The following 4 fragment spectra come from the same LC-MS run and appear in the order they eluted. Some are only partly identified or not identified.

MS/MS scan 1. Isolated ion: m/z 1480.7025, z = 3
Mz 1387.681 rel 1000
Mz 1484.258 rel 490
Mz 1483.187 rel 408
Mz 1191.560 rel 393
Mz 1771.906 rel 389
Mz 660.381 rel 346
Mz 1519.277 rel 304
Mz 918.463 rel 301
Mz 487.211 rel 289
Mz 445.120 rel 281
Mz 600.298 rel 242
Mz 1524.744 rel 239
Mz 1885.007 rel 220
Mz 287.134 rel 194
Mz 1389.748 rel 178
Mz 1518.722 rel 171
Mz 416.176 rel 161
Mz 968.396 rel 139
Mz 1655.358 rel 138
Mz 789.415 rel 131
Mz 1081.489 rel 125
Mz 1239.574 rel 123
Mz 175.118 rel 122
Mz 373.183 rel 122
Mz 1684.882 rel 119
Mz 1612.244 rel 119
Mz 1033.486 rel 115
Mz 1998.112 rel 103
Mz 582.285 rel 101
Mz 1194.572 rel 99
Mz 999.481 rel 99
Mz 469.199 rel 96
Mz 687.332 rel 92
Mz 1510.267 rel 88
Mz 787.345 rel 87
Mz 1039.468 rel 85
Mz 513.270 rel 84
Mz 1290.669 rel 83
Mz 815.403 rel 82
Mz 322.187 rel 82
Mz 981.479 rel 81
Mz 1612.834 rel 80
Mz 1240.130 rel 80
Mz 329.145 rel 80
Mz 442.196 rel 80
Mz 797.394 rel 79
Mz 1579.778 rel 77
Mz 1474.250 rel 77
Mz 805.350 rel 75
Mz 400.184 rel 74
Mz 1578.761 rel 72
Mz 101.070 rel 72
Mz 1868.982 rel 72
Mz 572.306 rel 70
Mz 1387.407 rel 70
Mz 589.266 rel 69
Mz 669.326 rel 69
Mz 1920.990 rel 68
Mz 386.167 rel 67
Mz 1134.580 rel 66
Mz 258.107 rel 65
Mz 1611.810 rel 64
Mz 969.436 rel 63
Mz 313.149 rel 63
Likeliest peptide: TGQEALSQTTISWAPFQDTSEYIISC[+57.0215]HPVGTDEEPLQFR selected as M+1 [0.90]
Labelled peaks:
Mz 1387.681 rel 1000 id y12
Mz 1484.258 rel 490 id none
Mz 1483.187 rel 408 id y25^2
Mz 1191.560 rel 393 id y10
Mz 1771.906 rel 389 id none
Mz 660.381 rel 346 id y5
Mz 1519.277 rel 304 id none
Mz 918.463 rel 301 id y7
Mz 487.211 rel 289 id b5
Mz 445.120 rel 281 id none
Mz 600.298 rel 242 id b6
Mz 1524.744 rel 239 id y13
Mz 1885.007 rel 220 id none
Mz 287.134 rel 194 id b3
Mz 1389.748 rel 178 id none
Mz 1518.722 rel 171 id y26^2
Mz 416.176 rel 161 id b4
Mz 968.396 rel 139 id none
Mz 1655.358 rel 138 id none
Mz 789.415 rel 131 id y6
Mz 1081.489 rel 125 id none
Mz 1239.574 rel 123 id y21^2
Mz 175.118 rel 122 id y1
Mz 373.183 rel 122 id int. PFQ
Mz 1684.882 rel 119 id none
Mz 1612.244 rel 119 id none
Mz 1033.486 rel 115 id y8
Mz 1998.112 rel 103 id none
Mz 582.285 rel 101 id b6-H2O
Mz 1194.572 rel 99 id none
Mz 999.481 rel 99 id y17^2
Mz 469.199 rel 96 id b5-H2O
Mz 687.332 rel 92 id b7
Mz 1510.267 rel 88 id none
Mz 787.345 rel 87 id none
Mz 1039.468 rel 85 id none
Mz 513.270 rel 84 id none
Mz 1290.669 rel 83 id none
Mz 815.403 rel 82 id none
Mz 322.187 rel 82 id y2
Mz 981.479 rel 81 id none
Mz 1612.834 rel 80 id none
Mz 1240.130 rel 80 id none
Mz 329.145 rel 80 id int. QEA
Mz 442.196 rel 80 id none
Mz 797.394 rel 79 id none
Mz 1579.778 rel 77 id none
Mz 1474.250 rel 77 id none
Mz 805.350 rel 75 id none
Mz 400.184 rel 74 id none
Mz 1578.761 rel 72 id none
Mz 101.070 rel 72 id Imm-Q
Mz 1868.982 rel 72 id none
Mz 572.306 rel 70 id a6
Mz 1387.407 rel 70 id none
Mz 589.266 rel 69 id int. PFQDT
Mz 669.326 rel 69 id b7-H2O
Mz 1920.990 rel 68 id none
Mz 386.167 rel 67 id int. GQEA
Mz 1134.580 rel 66 id none
Mz 258.107 rel 65 id int. QE
Mz 1611.810 rel 64 id none
Mz 969.436 rel 63 id none
Mz 313.149 rel 63 id none

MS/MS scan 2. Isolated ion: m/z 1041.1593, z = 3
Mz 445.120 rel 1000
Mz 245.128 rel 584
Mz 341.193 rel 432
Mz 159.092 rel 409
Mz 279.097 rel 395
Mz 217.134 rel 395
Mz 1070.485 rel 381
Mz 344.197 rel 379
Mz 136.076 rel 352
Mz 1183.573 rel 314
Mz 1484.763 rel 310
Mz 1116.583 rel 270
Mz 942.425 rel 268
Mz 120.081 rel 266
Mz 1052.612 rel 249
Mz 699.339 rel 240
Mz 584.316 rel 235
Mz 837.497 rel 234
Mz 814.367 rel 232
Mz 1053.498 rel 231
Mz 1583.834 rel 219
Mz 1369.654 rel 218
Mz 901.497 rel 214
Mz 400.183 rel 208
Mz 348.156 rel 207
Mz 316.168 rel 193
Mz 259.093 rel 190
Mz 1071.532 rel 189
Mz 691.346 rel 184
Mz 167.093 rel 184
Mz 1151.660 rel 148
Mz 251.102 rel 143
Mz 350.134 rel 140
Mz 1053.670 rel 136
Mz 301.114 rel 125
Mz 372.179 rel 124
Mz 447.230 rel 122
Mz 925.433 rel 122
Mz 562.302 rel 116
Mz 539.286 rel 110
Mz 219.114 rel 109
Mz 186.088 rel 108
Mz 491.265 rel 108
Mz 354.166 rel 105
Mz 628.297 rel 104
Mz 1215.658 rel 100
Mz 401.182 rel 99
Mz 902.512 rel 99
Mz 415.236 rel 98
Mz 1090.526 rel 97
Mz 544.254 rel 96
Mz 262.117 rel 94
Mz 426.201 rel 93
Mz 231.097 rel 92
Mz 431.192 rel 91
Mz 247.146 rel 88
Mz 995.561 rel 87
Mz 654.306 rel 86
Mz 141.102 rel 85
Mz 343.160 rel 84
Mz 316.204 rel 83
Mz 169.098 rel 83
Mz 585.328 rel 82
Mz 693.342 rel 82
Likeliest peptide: YDAPFVFAEVNADVVDWIQQDDGSVH[+57.0215]K [0.20]; alternatively YDAPFVFAEVNADVVDWIQQDDGSVHK[+57.0215] [0.20]
Labelled peaks for the leading candidate:
Mz 445.120 rel 1000 id none
Mz 245.128 rel 584 id none
Mz 341.193 rel 432 id y2
Mz 159.092 rel 409 id Imm-W
Mz 279.097 rel 395 id b2
Mz 217.134 rel 395 id none
Mz 1070.485 rel 381 id y9
Mz 344.197 rel 379 id int. PFV
Mz 136.076 rel 352 id Imm-Y
Mz 1183.573 rel 314 id y10
Mz 1484.763 rel 310 id none
Mz 1116.583 rel 270 id none
Mz 942.425 rel 268 id y8
Mz 120.081 rel 266 id Imm-F
Mz 1052.612 rel 249 id none
Mz 699.339 rel 240 id y6
Mz 584.316 rel 235 id y5
Mz 837.497 rel 234 id none
Mz 814.367 rel 232 id y7
Mz 1053.498 rel 231 id none
Mz 1583.834 rel 219 id none
Mz 1369.654 rel 218 id y11
Mz 901.497 rel 214 id none
Mz 400.183 rel 208 id int. VNAD
Mz 348.156 rel 207 id int. FAE
Mz 316.168 rel 193 id int. APF
Mz 259.093 rel 190 id none
Mz 1071.532 rel 189 id none
Mz 691.346 rel 184 id int. PFVFAE
Mz 167.093 rel 184 id none
Mz 1151.660 rel 148 id none
Mz 251.102 rel 143 id a2
Mz 350.134 rel 140 id b3
Mz 1053.670 rel 136 id none
Mz 301.114 rel 125 id int. NAD
Mz 372.179 rel 124 id none
Mz 447.230 rel 122 id int. VFAE
Mz 925.433 rel 122 id none
Mz 562.302 rel 116 id int. PFVFA
Mz 539.286 rel 110 id none
Mz 219.114 rel 109 id none
Mz 186.088 rel 108 id none
Mz 491.265 rel 108 id int. PFVF
Mz 354.166 rel 105 id none
Mz 628.297 rel 104 id none
Mz 1215.658 rel 100 id none
Mz 401.182 rel 99 id int. VDW
Mz 902.512 rel 99 id none
Mz 415.236 rel 98 id int. APFV
Mz 1090.526 rel 97 id none
Mz 544.254 rel 96 id none
Mz 262.117 rel 94 id none
Mz 426.201 rel 93 id none
Mz 231.097 rel 92 id none
Mz 431.192 rel 91 id int. DAPF
Mz 247.146 rel 88 id none
Mz 995.561 rel 87 id none
Mz 654.306 rel 86 id none
Mz 141.102 rel 85 id none
Mz 343.160 rel 84 id int. EVN
Mz 316.204 rel 83 id none
Mz 169.098 rel 83 id none
Mz 585.328 rel 82 id y5 13C
Mz 693.342 rel 82 id none

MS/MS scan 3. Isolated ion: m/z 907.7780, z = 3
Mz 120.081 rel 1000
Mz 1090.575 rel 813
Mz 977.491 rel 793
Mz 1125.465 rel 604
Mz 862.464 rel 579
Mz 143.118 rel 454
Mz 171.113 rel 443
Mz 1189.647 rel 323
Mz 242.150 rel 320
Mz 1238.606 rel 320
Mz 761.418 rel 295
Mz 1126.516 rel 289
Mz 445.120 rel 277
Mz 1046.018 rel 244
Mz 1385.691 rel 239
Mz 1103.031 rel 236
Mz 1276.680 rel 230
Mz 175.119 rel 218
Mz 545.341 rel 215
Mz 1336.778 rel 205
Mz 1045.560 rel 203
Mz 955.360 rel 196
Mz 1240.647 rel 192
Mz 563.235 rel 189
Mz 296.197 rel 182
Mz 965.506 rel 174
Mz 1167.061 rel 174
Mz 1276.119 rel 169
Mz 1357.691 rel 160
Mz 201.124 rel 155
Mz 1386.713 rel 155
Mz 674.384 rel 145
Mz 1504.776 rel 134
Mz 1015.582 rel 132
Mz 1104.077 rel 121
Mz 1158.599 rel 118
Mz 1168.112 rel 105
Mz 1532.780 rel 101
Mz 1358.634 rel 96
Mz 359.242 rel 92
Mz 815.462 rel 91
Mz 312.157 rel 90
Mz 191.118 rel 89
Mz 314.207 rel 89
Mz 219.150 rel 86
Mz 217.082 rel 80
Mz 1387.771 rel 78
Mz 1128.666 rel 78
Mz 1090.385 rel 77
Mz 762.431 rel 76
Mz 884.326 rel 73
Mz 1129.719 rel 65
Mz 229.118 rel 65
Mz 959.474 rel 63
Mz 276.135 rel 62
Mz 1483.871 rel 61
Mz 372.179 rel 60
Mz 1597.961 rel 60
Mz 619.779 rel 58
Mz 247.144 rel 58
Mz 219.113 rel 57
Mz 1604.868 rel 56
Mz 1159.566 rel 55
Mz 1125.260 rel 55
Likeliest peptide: AVAFQDC[+57.0215]PVDLFFVLDTSESVALR plus a sodium ion in place of a proton (+21.982 Da), site not determined [0.90]
Labelled peaks:
Mz 120.081 rel 1000 id Imm-F
Mz 1090.575 rel 813 id y10
Mz 977.491 rel 793 id y9
Mz 1125.465 rel 604 id b10
Mz 862.464 rel 579 id y8
Mz 143.118 rel 454 id a2
Mz 171.113 rel 443 id b2
Mz 1189.647 rel 323 id y11
Mz 242.150 rel 320 id b3
Mz 1238.606 rel 320 id none
Mz 761.418 rel 295 id y7
Mz 1126.516 rel 289 id none
Mz 445.120 rel 277 id none
Mz 1046.018 rel 244 id none
Mz 1385.691 rel 239 id none
Mz 1103.031 rel 236 id y19^2
Mz 1276.680 rel 230 id none
Mz 175.119 rel 218 id y1
Mz 545.341 rel 215 id y5
Mz 1336.778 rel 205 id none
Mz 1045.560 rel 203 id none
Mz 955.360 rel 196 id none
Mz 1240.647 rel 192 id none
Mz 563.235 rel 189 id none
Mz 296.197 rel 182 id none
Mz 965.506 rel 174 id none
Mz 1167.061 rel 174 id y20^2
Mz 1276.119 rel 169 id y22^2
Mz 1357.691 rel 160 id none
Mz 201.124 rel 155 id int. DL-CO
Mz 1386.713 rel 155 id none
Mz 674.384 rel 145 id y6
Mz 1504.776 rel 134 id none
Mz 1015.582 rel 132 id none
Mz 1104.077 rel 121 id none
Mz 1158.599 rel 118 id none
Mz 1168.112 rel 105 id none
Mz 1532.780 rel 101 id none
Mz 1358.634 rel 96 id none
Mz 359.242 rel 92 id y3
Mz 815.462 rel 91 id none
Mz 312.157 rel 90 id int. PVD
Mz 191.118 rel 89 id int. AF-CO
Mz 314.207 rel 89 id none
Mz 219.150 rel 86 id int. FV-CO
Mz 217.082 rel 80 id int. DT
Mz 1387.771 rel 78 id none
Mz 1128.666 rel 78 id none
Mz 1090.385 rel 77 id none
Mz 762.431 rel 76 id y7 13C
Mz 884.326 rel 73 id none
Mz 1129.719 rel 65 id none
Mz 229.118 rel 65 id int. DL
Mz 959.474 rel 63 id y9-H2O
Mz 276.135 rel 62 id int. FQ
Mz 1483.871 rel 61 id none
Mz 372.179 rel 60 id none
Mz 1597.961 rel 60 id none
Mz 619.779 rel 58 id none
Mz 247.144 rel 58 id int. FV
Mz 219.113 rel 57 id int. AF
Mz 1604.868 rel 56 id none
Mz 1159.566 rel 55 id none
Mz 1125.260 rel 55 id none

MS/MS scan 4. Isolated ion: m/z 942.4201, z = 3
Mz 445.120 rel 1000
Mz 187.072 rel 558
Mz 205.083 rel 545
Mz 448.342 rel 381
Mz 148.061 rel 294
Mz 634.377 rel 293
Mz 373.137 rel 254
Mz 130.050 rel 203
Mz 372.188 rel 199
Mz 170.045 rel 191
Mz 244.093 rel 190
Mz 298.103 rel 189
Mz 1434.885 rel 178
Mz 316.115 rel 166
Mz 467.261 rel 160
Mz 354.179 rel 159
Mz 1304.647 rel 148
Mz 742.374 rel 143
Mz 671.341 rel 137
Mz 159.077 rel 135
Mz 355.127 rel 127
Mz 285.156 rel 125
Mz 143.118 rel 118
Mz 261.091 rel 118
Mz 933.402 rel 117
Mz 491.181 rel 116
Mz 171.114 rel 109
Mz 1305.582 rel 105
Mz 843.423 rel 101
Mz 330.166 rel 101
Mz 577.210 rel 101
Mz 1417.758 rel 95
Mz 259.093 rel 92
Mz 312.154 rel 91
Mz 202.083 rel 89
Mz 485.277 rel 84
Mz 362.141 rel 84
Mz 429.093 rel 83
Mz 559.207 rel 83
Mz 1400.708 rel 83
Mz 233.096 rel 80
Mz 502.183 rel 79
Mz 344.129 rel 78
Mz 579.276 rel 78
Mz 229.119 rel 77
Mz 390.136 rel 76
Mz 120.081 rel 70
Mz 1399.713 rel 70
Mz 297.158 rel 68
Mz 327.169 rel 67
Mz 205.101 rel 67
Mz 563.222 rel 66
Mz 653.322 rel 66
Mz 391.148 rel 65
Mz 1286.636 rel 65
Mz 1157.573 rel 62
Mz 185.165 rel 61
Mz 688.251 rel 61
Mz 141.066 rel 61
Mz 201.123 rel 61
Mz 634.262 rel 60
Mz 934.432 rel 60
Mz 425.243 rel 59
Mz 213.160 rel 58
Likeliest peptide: AVNSLGEATC[+57.0215]TAELIVETMEEGEGEGE [0.90]
Labelled peaks:
Mz 445.120 rel 1000 id none
Mz 187.072 rel 558 id y2-H2O
Mz 205.083 rel 545 id y2
Mz 448.342 rel 381 id none
Mz 148.061 rel 294 id y1
Mz 634.377 rel 293 id none
Mz 373.137 rel 254 id y4-H2O
Mz 130.050 rel 203 id y1-H2O
Mz 372.188 rel 199 id b4
Mz 170.045 rel 191 id none
Mz 244.093 rel 190 id int. GEG
Mz 298.103 rel 189 id none
Mz 1434.885 rel 178 id none
Mz 316.115 rel 166 id y3-H2O
Mz 467.261 rel 160 id b5-H2O
Mz 354.179 rel 159 id b4-H2O
Mz 1304.647 rel 148 id none
Mz 742.374 rel 143 id b8
Mz 671.341 rel 137 id b7
Mz 159.077 rel 135 id none
Mz 355.127 rel 127 id none
Mz 285.156 rel 125 id b3
Mz 143.118 rel 118 id a2
Mz 261.091 rel 118 id int. ME
Mz 933.402 rel 117 id none
Mz 491.181 rel 116 id int. ETME
Mz 171.114 rel 109 id b2
Mz 1305.582 rel 105 id none
Mz 843.423 rel 101 id b9
Mz 330.166 rel 101 id int. VET
Mz 577.210 rel 101 id y6
Mz 1417.758 rel 95 id none
Mz 259.093 rel 92 id int. EE
Mz 312.154 rel 91 id int. VET-H2O
Mz 202.083 rel 89 id int. NS
Mz 485.277 rel 84 id b5
Mz 362.141 rel 84 id int. ETM
Mz 429.093 rel 83 id none
Mz 559.207 rel 83 id y6-H2O
Mz 1400.708 rel 83 id none
Mz 233.096 rel 80 id int. TM
Mz 502.183 rel 79 id y5-H2O
Mz 344.129 rel 78 id int. ETM-H2O
Mz 579.276 rel 78 id none
Mz 229.119 rel 77 id int. VE
Mz 390.136 rel 76 id int. MEE
Mz 120.081 rel 70 id none
Mz 1399.713 rel 70 id none
Mz 297.158 rel 68 id none
Mz 327.169 rel 67 id none
Mz 205.101 rel 67 id int. TM-CO
Mz 563.222 rel 66 id none
Mz 653.322 rel 66 id b7-H2O
Mz 391.148 rel 65 id y4
Mz 1286.636 rel 65 id none
Mz 1157.573 rel 62 id none
Mz 185.165 rel 61 id int. IV-CO
Mz 688.251 rel 61 id y7-H2O
Mz 141.066 rel 61 id none
Mz 201.123 rel 61 id int. SL
Mz 634.262 rel 60 id none
Mz 934.432 rel 60 id none
Mz 425.243 rel 59 id none
Mz 213.160 rel 58 id int. IV

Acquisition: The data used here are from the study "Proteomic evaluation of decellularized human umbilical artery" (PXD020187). The origin of the sample is Homo sapiens. The sample: material: umbilical artery; treatment: decellularized (CHAPS then SDS detergent). Proteins were proteolysed with trypsin. Fragmentation: HCD; instrument: LTQ.